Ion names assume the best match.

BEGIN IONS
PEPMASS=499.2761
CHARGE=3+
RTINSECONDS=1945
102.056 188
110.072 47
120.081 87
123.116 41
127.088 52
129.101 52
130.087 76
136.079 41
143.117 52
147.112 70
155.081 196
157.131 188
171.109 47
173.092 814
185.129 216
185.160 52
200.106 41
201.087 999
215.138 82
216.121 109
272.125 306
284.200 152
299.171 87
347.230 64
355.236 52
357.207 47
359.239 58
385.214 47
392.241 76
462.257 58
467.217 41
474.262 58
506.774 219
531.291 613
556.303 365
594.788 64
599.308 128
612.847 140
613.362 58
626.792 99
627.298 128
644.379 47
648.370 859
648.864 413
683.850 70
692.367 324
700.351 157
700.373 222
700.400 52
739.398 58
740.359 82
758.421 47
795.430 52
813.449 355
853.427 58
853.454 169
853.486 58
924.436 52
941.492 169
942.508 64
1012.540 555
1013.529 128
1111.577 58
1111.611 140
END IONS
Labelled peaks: [(147.112, "y1 +K"), (347.230, "y3 +TV"), (462.257, "y4 +D"), (599.308, "y5 +H"), (700.373, "y6 +T"), (813.449, "y7 +I"), (941.492, "y8 +Q"), (1012.540, "y9 +A"), (506.774, "y9(2+)"), (1111.611, "y10 +V"), (556.303, "y10(2+)"), (612.847, "y11(2+) +I"), (648.370, "y12(2+) +A"), (201.087, "b2 +AE"), (272.125, "b3 +A"), (385.214, "b4 +I"), (129.101, "y1-H2O"), (130.087, "y1-NH3"), (795.430, "y7-H2O"), (173.092, "a2"), (185.129, "internal AI"), (215.138, "internal IT"), (299.171, "internal VAQ"), (355.236, "internal AIVA"), (102.056, "E immonium"), (110.072, "H immonium")]
Top hit: AEAIVAQITHDTVK (near certain, 99%)
Precursor error: +1.5 ppm
Explained intensity: 61%
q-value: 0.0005
Precursor neutral mass: 1494.806 Da
Residues the ladder does not order: A1-E2, T12-V13
Further peaks fit a co-eluting peptide: LSGRVPENIGDLAR [z=3] - y3 359.239, y5 531.291, y7 758.421, b8 853.454

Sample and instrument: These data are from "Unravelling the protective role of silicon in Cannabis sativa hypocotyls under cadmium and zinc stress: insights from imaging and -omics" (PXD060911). Taxonomy: Cannabis sativa. Experimental condition: material: hypocotyl; treatment: cadmium + silicon. Protease used: trypsin. Data were collected with CID fragmentation on TripleTOF 6600.